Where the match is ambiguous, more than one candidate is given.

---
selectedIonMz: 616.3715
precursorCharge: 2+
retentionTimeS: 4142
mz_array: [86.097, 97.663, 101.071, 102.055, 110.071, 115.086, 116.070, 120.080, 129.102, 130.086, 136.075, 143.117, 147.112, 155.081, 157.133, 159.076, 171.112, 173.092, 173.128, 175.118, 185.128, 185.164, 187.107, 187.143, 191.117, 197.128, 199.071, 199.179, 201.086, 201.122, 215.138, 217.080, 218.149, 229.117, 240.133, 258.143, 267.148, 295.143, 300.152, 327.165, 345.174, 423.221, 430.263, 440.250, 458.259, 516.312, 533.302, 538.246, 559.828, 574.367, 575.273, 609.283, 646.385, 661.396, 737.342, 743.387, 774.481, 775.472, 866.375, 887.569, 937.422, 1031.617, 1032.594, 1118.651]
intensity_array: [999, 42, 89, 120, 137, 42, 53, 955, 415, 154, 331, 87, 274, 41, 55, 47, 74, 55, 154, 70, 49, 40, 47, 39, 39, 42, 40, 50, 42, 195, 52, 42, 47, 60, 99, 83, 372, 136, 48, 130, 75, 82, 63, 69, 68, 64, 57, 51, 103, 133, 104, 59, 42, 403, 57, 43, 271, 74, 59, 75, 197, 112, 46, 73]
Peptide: LSGSLLSGITRK
Confidence: confident, 99%
Matched intensity: 52%
Peak labels: {"86.097": "Imm-L/I", "129.102": "y1-H2O", "130.086": "y1-NH3", "143.117": "int. GI-CO", "147.112": "y1", "171.112": "int. GI", "173.128": "a2", "187.143": "int. IT-CO", "197.128": "int. IT-H2O", "201.122": "b2", "215.138": "int. IT", "240.133": "b3-H2O", "258.143": "b3", "327.165": "b4-H2O", "345.174": "b4", "430.263": "a5", "440.250": "b5-H2O", "458.259": "b5", "516.312": "y10(2+)", "559.828": "y11(2+)", "574.367": "y5", "661.396": "y6", "774.481": "y7", "887.569": "y8", "1031.617": "y10", "1118.651": "y11"}

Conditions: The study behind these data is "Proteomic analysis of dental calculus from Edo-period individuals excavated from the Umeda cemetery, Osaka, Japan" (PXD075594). The sample: organism: Homo sapiens; material: dental calculus (archaeological). Protease: trypsin. Peptides were fragmented with HCD and the spectra were recorded on Q Exactive Plus.